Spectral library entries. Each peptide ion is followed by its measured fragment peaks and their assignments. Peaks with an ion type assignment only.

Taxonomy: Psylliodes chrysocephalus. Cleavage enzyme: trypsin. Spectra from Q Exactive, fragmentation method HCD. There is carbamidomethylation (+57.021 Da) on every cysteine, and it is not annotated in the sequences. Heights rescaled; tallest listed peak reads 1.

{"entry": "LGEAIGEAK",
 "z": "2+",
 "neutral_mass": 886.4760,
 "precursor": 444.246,
 "mz_values": [774.397,717.373,588.336,517.300,404.214,371.192,329.180,300.154,259.152,258.109,242.151,218.149,201.122,201.086,200.139,187.070,171.113,159.077,147.113,143.118,130.086,129.102,102.055,86.097,84.081,84.045],
 "intensity_values": [0.17,0.06,0.11,0.09,0.22,0.05,0.01,0.07,0.02,0.08,0.01,0.11,0.01,0.02,0.02,0.07,0.24,0.02,0.13,0.11,0.05,0.12,0.11,1.00,0.06,0.01],
 "assignment": ["y8","y7","y6","y5","y4","b4","y3-H2O","b3","y5^2","GEA internal","AIG internal","y2","y2-NH3","EA internal","y2-H2O","GE internal","b2","GE-CO internal","y1","a2","y1-NH3","y1-H2O","Imm-E","Imm-L/I","Imm-K-NH3","Imm-E-H2O"]}
Confidence: 99%